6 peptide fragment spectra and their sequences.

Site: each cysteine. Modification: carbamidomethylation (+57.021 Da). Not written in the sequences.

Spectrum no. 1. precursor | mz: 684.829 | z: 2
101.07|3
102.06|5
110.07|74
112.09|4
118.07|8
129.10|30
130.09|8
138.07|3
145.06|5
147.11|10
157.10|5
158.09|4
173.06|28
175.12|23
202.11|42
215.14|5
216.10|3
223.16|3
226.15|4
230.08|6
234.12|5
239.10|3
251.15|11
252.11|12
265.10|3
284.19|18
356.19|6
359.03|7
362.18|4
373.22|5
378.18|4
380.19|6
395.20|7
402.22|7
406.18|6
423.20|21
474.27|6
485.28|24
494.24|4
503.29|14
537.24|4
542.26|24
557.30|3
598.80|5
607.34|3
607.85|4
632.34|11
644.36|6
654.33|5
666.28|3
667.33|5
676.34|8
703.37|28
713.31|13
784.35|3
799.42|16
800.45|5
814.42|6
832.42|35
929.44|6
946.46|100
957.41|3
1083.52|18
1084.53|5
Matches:
#1 [+43.0058]-EIHNEAESQLR - 0.90
Modifications: carbamylation on the N-terminus
Molecular formula: C55H89N19O22
Backbone bonds with an ion: 8 of 10
Protein match: Fatty acid synthase subunit alpha (FAS2, P19097)
Position in protein: 1492-1502
Species: Saccharomyces cerevisiae
Residues the ladder does not order: S8-L10
Identified fragments:
101.07|3 "imm(Q)"
102.06|5 "imm(E)"
110.07|74 "imm(H)"
112.09|4 "imm(R-NH3)"
118.07|8 "?"
129.10|30 "?"
130.09|8 "?"
138.07|3 "?"
145.06|5 "a1"
147.11|10 "?"
157.10|5 "?"
158.09|4 "y1-NH3"
173.06|28 "b1"
175.12|23 "y1"
202.11|42 "?"
215.14|5 "?"
216.10|3 "int SQ"
223.16|3 "int IH-CO"
226.15|4 "?"
230.08|6 "?"
234.12|5 "?"
239.10|3 "?"
251.15|11 "int IH"
252.11|12 "int HN"
265.10|3 "?"
284.19|18 "?"
356.19|6 "?"
359.03|7 "?"
362.18|4 "?"
373.22|5 "?"
378.18|4 "?"
380.19|6 "?"
395.20|7 "a3"
402.22|7 "?"
406.18|6 "?"
423.20|21 "b3"
474.27|6 "?"
485.28|24 "y4-H2O"
494.24|4 "int IHNE"
503.29|14 "y4"
537.24|4 "b4"
542.26|24 "y9++"
557.30|3 "?"
598.80|5 "y10++"
607.34|3 "?"
607.85|4 "?"
632.34|11 "y5"
644.36|6 "?"
654.33|5 "?"
666.28|3 "b5"
667.33|5 "?"
676.34|8 "?"
703.37|28 "y6"
713.31|13 "?"
784.35|3 "?"
799.42|16 "?"
800.45|5 "?"
814.42|6 "?"
832.42|35 "y7"
929.44|6 "y8-NH3"
946.46|100 "y8"
957.41|3 "?"
1083.52|18 "y9"
1084.53|5 "?"

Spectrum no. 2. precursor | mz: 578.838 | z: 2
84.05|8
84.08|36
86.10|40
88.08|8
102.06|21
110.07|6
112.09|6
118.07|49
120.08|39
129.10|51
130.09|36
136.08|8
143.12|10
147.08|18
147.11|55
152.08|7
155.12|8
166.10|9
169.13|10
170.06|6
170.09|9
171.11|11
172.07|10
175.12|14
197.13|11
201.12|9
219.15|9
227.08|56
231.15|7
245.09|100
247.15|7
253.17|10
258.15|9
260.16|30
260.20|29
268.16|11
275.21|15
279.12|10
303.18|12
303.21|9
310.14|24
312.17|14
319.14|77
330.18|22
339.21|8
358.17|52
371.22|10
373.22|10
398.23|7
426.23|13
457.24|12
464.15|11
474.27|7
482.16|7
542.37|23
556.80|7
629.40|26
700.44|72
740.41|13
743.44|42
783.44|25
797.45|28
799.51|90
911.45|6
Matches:
#1 [+43.0058]-GSGIVASPAVKK - 0.85
#2 none of these - 0.15
Modifications: carbamylation on the N-terminus
Molecular formula: C50H89N15O16
Backbone bonds with an ion: 7 of 11
Protein match: Small ribosomal subunit protein uS5 (RPS2, P25443)
Position in protein: 175-186
Species: Saccharomyces cerevisiae
Residues the ladder does not order: G1-G3, P8-V10
Identified fragments:
84.05|8 "?"
84.08|36 "imm(K-NH3)"
86.10|40 "imm(L/I)"
88.08|8 "?"
102.06|21 "?"
110.07|6 "?"
112.09|6 "?"
118.07|49 "?"
120.08|39 "?"
129.10|51 "y1-H2O"
130.09|36 "y1-NH3"
136.08|8 "?"
143.12|10 "int GI-CO"
147.08|18 "?"
147.11|55 "y1"
152.08|7 "?"
155.12|8 "?"
166.10|9 "?"
169.13|10 "?"
170.06|6 "b2-H2O"
170.09|9 "?"
171.11|11 "int GI"
172.07|10 "?"
175.12|14 "?"
197.13|11 "?"
201.12|9 "?"
219.15|9 "?"
227.08|56 "b3-H2O"
231.15|7 "?"
245.09|100 "b3"
247.15|7 "?"
253.17|10 "?"
258.15|9 "int SGI"
260.16|30 "?"
260.20|29 "?"
268.16|11 "?"
275.21|15 "y2"
279.12|10 "?"
303.18|12 "?"
303.21|9 "?"
310.14|24 "?"
312.17|14 "?"
319.14|77 "?"
330.18|22 "a4"
339.21|8 "?"
358.17|52 "b4"
371.22|10 "?"
373.22|10 "?"
398.23|7 "?"
426.23|13 "?"
457.24|12 "b5"
464.15|11 "?"
474.27|7 "?"
482.16|7 "?"
542.37|23 "y5"
556.80|7 "?"
629.40|26 "y6"
700.44|72 "y7"
740.41|13 "?"
743.44|42 "?"
783.44|25 "?"
797.45|28 "?"
799.51|90 "y8"
911.45|6 "?"

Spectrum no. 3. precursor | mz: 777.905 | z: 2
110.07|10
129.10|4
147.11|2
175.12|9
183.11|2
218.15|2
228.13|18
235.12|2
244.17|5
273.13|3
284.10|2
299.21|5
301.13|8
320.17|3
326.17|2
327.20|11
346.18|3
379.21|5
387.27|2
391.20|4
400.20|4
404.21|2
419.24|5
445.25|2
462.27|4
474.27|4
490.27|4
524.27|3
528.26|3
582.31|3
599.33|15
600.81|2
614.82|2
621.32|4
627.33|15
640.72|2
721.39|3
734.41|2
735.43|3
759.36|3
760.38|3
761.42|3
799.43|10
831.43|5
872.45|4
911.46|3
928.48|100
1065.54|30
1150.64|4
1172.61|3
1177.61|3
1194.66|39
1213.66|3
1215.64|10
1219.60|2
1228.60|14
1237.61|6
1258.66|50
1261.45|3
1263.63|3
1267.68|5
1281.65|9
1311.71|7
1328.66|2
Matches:
#1 AGVVYHPSNNELVR - 0.99
Modifications: none
Molecular formula: C68H107N21O21
Backbone bonds with an ion: 7 of 13
Protein match: Small ribosomal subunit protein eS8A (RPS8A, P0CX39)
Position in protein: 79-92
Species: Saccharomyces cerevisiae
Residues the ladder does not order: A1-V3, S8-E11, L12-V13
Identified fragments:
110.07|10 "imm(H)"
129.10|4 "?"
147.11|2 "?"
175.12|9 "y1"
183.11|2 "?"
218.15|2 "?"
228.13|18 "b3"
235.12|2 "?"
244.17|5 "?"
273.13|3 "int YH-CO"
284.10|2 "?"
299.21|5 "a4"
301.13|8 "int YH"
320.17|3 "?"
326.17|2 "?"
327.20|11 "b4"
346.18|3 "?"
379.21|5 "?"
387.27|2 "y3"
391.20|4 "?"
400.20|4 "int VYH"
404.21|2 "?"
419.24|5 "?"
445.25|2 "?"
462.27|4 "a5"
474.27|4 "?"
490.27|4 "b5"
524.27|3 "y9-H2O++"
528.26|3 "?"
582.31|3 "?"
599.33|15 "a6"
600.81|2 "?"
614.82|2 "?"
621.32|4 "?"
627.33|15 "b6"
640.72|2 "?"
721.39|3 "?"
734.41|2 "?"
735.43|3 "?"
759.36|3 "?"
760.38|3 "?"
761.42|3 "?"
799.43|10 "?"
831.43|5 "y7"
872.45|4 "?"
911.46|3 "y8-NH3"
928.48|100 "y8"
1065.54|30 "y9"
1150.64|4 "?"
1172.61|3 "?"
1177.61|3 "?"
1194.66|39 "?"
1213.66|3 "?"
1215.64|10 "?"
1219.60|2 "?"
1228.60|14 "y10"
1237.61|6 "?"
1258.66|50 "?"
1261.45|3 "?"
1263.63|3 "?"
1267.68|5 "?"
1281.65|9 "?"
1311.71|7 "?"
1328.66|2 "?"

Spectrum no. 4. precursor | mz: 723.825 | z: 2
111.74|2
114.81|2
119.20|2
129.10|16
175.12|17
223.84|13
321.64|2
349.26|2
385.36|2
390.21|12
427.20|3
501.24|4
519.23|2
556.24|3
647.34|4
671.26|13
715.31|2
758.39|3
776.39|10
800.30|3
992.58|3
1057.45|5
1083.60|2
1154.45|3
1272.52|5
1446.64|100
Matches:
#1 FKEEDEKESQR plus a sodium ion in place of a proton (+21.982 Da), site not determined - 0.90
Identified fragments:
111.74|2 "?"
114.81|2 "?"
119.20|2 "?"
129.10|16 "?"
175.12|17 "y1"
223.84|13 "?"
321.64|2 "?"
349.26|2 "?"
385.36|2 "?"
390.21|12 "y3"
427.20|3 "b3"
501.24|4 "y4-H2O"
519.23|2 "?"
556.24|3 "b4"
647.34|4 "y5"
671.26|13 "b5"
715.31|2 "precursor-NH3++"
758.39|3 "y6-H2O"
776.39|10 "y6"
800.30|3 "b6"
992.58|3 "?"
1057.45|5 "b8"
1083.60|2 "?"
1154.45|3 "y9-NH3"
1272.52|5 "b10"
1446.64|100 "precursor"

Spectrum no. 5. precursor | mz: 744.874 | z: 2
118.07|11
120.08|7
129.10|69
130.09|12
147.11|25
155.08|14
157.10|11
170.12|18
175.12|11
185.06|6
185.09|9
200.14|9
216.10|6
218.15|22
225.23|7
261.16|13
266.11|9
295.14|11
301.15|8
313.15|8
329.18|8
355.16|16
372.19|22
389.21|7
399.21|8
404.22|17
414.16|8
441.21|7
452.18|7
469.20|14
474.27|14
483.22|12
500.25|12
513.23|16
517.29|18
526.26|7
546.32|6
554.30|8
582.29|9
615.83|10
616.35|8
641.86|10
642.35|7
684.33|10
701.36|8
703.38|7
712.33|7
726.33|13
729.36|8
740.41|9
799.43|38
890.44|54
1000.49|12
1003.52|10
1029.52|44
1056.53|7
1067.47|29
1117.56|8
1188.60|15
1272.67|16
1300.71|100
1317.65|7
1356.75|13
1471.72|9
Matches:
#1 [+43.0058]-KEANLFPEQQNK - 0.85
#2 none of these - 0.15
Modifications: carbamylation on the N-terminus
Molecular formula: C64H101N19O22
Backbone bonds with an ion: 8 of 11
Protein match: Large ribosomal subunit protein eL6A (RPL6A, Q02326)
Position in protein: 117-128
Species: Saccharomyces cerevisiae
Residues the ladder does not order: F6-Q9
Identified fragments:
118.07|11 "?"
120.08|7 "imm(F)"
129.10|69 "y1-H2O"
130.09|12 "y1-NH3"
147.11|25 "y1"
155.08|14 "?"
157.10|11 "?"
170.12|18 "?"
175.12|11 "?"
185.06|6 "?"
185.09|9 "?"
200.14|9 "?"
216.10|6 "?"
218.15|22 "?"
225.23|7 "?"
261.16|13 "y2"
266.11|9 "?"
295.14|11 "?"
301.15|8 "b2"
313.15|8 "?"
329.18|8 "?"
355.16|16 "b3-NH3"
372.19|22 "b3"
389.21|7 "y3"
399.21|8 "?"
404.22|17 "?"
414.16|8 "?"
441.21|7 "?"
452.18|7 "?"
469.20|14 "b4-NH3"
474.27|14 "?"
483.22|12 "int PEQQ"
500.25|12 "y4-NH3"
513.23|16 "?"
517.29|18 "?"
526.26|7 "?"
546.32|6 "?"
554.30|8 "?"
582.29|9 "b5-NH3"
615.83|10 "?"
616.35|8 "?"
641.86|10 "?"
642.35|7 "?"
684.33|10 "?"
701.36|8 "?"
703.38|7 "?"
712.33|7 "?"
726.33|13 "y6-NH3"
729.36|8 "b6-NH3"
740.41|9 "?"
799.43|38 "?"
890.44|54 "y7"
1000.49|12 "?"
1003.52|10 "y8"
1029.52|44 "?"
1056.53|7 "?"
1067.47|29 "?"
1117.56|8 "y9"
1188.60|15 "y10"
1272.67|16 "?"
1300.71|100 "?"
1317.65|7 "y11"
1356.75|13 "?"
1471.72|9 "?"

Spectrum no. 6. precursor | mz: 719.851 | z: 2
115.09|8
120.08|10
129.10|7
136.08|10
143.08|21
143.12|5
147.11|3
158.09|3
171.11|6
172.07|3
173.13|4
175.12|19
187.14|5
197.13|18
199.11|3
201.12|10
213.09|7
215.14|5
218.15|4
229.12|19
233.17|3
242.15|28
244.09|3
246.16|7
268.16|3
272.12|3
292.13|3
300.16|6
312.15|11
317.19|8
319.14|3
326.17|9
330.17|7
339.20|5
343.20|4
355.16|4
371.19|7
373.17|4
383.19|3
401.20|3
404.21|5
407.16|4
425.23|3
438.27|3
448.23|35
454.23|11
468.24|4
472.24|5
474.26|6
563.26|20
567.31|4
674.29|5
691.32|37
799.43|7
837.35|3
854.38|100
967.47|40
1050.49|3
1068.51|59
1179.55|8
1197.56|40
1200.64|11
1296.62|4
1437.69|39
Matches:
#1 AAVETLYQDMAAR - 0.99
Modifications: none
Molecular formula: C61H99N17O21S
Backbone bonds with an ion: 11 of 12
Protein match: Large ribosomal subunit protein eL20A (RPL20A, P0CX23)
Position in protein: 101-113
Species: Saccharomyces cerevisiae
Residues the ladder does not order: none
Identified fragments:
115.09|8 "a2"
120.08|10 "?"
129.10|7 "?"
136.08|10 "imm(Y)"
143.08|21 "b2"
143.12|5 "int AV-CO"
147.11|3 "?"
158.09|3 "y1-NH3"
171.11|6 "int AV"
172.07|3 "?"
173.13|4 "?"
175.12|19 "y1"
187.14|5 "int TL-CO"
197.13|18 "int TL-H2O"
199.11|3 "?"
201.12|10 "int VE-CO"
213.09|7 "?"
215.14|5 "int TL"
218.15|4 "?"
229.12|19 "int VE"
233.17|3 "?"
242.15|28 "b3"
244.09|3 "int QD"
246.16|7 "y2"
268.16|3 "?"
272.12|3 "?"
292.13|3 "int YQ"
300.16|6 "int AVE"
312.15|11 "int VET-H2O"
317.19|8 "y3"
319.14|3 "?"
326.17|9 "?"
330.17|7 "int VET"
339.20|5 "?"
343.20|4 "a4"
355.16|4 "?"
371.19|7 "b4"
373.17|4 "?"
383.19|3 "?"
401.20|3 "int AVET"
404.21|5 "?"
407.16|4 "int YQD"
425.23|3 "?"
438.27|3 "?"
448.23|35 "y4"
454.23|11 "b5-H2O"
468.24|4 "?"
472.24|5 "b5"
474.26|6 "?"
563.26|20 "y5"
567.31|4 "b6-H2O"
674.29|5 "y6-NH3"
691.32|37 "y6"
799.43|7 "?"
837.35|3 "y7-NH3"
854.38|100 "y7"
967.47|40 "y8"
1050.49|3 "?"
1068.51|59 "y9"
1179.55|8 "y10-H2O"
1197.56|40 "y10"
1200.64|11 "?"
1296.62|4 "y11"
1437.69|39 "?"

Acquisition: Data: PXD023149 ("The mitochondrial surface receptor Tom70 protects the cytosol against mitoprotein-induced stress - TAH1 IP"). Species sampled: Saccharomyces cerevisiae. The study examines how the mitochondrial outer membrane receptor Tom70 recruits cytosolic chaperones and protects the cytosol from mitochondrial precursor stress. This dataset is a GFP-Trap co-immunoprecipitation of a Tah1-related bait from yeast lysates analysed by LC-MS/MS to identify interaction partners. Yeast glass-bead lysis in NP-40 buffer, GFP-Trap immunoprecipitation, on-bead trypsin digest, C18 StageTip cleanup; 30 cm C18 column, 90 min gradient, Q Exactive HF, data-dependent top15 HCD. The digesting enzyme was trypsin. MS/MS acquired on Q Exactive HF. Multiply charged fragments may be listed at their singly charged m/z, since the data were charge-deconvoluted.